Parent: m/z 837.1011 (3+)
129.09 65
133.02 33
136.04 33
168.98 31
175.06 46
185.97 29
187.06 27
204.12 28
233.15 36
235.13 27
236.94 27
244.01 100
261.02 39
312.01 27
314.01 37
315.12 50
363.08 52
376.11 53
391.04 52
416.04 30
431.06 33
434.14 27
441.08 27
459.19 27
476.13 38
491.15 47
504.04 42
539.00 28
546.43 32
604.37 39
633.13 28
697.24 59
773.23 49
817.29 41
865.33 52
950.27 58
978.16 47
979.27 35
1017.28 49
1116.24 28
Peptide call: SPRPTSAPAITQ[Deamidated]GQVAEGGVLDASAK (confidence 0.20) or SPRPTSAPAITQGQ[Deamidated]VAEGGVLDASAK (confidence 0.15) or anything else (confidence 0.65)
Measured neutral mass: 2508.281 Da
What each peak is (first sequence): [(697.24, "b7 or b14++"), (376.11, "y4"), (865.33, "b9"), (1017.28, "y11"), (491.15, "y5"), (817.29, "y9"), (314.01, "b6++"), (633.13, "b13++")]

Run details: The sample was sourced from Homo sapiens. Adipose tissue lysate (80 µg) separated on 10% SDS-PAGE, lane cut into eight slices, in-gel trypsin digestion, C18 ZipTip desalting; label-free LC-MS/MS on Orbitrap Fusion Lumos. Experimental condition: run type: fraction series; material: subcutaneous adipose tissue; fraction: gel slice 1. Protease used: trypsin. MS instrument: Orbitrap Fusion Lumos. Fragment masses are of low resolution, good to about 0.5 m/z.